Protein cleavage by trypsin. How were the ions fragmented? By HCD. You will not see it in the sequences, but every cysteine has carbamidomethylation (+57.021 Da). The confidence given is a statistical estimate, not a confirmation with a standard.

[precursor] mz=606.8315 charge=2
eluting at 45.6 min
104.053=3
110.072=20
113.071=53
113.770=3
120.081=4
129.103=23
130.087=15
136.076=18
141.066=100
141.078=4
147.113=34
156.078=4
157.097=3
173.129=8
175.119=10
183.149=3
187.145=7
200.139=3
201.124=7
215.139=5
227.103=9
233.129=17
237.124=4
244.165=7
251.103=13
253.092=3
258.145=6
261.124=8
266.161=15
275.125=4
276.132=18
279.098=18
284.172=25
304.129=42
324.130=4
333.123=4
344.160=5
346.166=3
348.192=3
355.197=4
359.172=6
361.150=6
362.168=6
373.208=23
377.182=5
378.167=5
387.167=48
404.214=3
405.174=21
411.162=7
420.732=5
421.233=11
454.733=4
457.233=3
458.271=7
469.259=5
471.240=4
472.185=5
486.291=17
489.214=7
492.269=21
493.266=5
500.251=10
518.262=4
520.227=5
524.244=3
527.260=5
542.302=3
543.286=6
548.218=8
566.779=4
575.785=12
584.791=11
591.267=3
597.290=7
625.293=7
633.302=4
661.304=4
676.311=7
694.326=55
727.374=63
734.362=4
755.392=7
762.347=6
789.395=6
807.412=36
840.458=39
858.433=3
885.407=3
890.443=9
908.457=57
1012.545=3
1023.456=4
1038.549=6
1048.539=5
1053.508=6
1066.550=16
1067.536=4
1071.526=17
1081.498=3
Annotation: 129.103 y(1)-18, 130.087 y(1)-17, 147.113 y(1), 173.129 a(2), 201.124 b(2), 258.145 y(2)-18, 355.197 y(3)-18, 373.208 y(3), 420.732 b(8)^2, 458.271 b(4), 469.259 b(9)^2, 486.291 y(4), 727.374 b(7), 755.392 y(7), 840.458 b(8), 1012.545 y(9), 1048.539 b(10)-18, 1066.550 b(10)
Likeliest peptide: SLTRPGDLPEK (99%)
Modifications: none
Chemical formula: C52H89N15O18
Precursor mass error: -2.1 ppm
Explained intensity: 24%
Bond coverage: 6 of 10
Neutral mass: 1211.648 Da
Stretches of unproven order: S1-L2, T3-R4, P5-D7